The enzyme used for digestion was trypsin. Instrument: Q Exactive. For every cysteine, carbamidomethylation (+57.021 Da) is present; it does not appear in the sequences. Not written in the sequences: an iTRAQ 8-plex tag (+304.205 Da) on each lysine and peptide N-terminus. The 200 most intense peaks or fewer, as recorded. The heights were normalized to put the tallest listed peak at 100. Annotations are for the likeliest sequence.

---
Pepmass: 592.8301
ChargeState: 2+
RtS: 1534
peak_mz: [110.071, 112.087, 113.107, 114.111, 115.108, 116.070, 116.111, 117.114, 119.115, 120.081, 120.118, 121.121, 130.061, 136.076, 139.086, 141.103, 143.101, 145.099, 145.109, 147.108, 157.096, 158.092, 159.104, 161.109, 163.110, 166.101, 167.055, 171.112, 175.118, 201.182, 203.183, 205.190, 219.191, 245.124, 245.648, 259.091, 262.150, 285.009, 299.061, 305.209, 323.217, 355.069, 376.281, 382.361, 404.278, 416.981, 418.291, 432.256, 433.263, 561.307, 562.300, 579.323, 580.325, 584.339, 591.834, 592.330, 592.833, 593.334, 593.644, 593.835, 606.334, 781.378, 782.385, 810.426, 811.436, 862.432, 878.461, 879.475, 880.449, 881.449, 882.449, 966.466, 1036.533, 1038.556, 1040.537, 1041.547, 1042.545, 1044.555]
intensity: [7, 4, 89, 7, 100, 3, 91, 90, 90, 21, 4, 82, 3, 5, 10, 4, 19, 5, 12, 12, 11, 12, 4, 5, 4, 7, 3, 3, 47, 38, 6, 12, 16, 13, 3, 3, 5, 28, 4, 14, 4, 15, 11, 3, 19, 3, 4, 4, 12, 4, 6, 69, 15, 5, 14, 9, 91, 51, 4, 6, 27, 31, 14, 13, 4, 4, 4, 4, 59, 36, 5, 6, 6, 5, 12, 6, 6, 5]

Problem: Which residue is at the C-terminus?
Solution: Arginine [R].

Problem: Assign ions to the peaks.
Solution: 112.087: imm R-NH3, 113.107: reporter ion, 114.111: reporter ion, 115.108: reporter ion, 116.111: reporter ion, 117.114: reporter ion, 119.115: reporter ion, 120.118: reporter ion, 121.121: reporter ion, 158.092: y1-NH3, 175.118: y1, 245.124: y2-NH3, 262.150: y2, 305.209: whole tag, 376.281: a1, 404.278: b1, 432.256: y4, 561.307: y5-H2O, 562.300: y5-NH3, 579.323: y5, 580.325: y5 iso1, 592.833: precursor++, 593.334: precursor++ iso1, 593.835: precursor++ iso2, 606.334: b3, 781.378: y7, 782.385: y7 iso1, 810.426: b5, 811.436: b5 iso1

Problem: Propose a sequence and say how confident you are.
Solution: VSDFGLSR (secure)

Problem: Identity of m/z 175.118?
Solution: What appears at m/z 175.118 is y1, namely the last residue (R), charge 1+.

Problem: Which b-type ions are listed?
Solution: b1, b3 and b5.

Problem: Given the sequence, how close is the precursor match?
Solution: theoretical_mz=592.8325; error=-4.0 ppm.

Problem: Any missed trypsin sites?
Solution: None.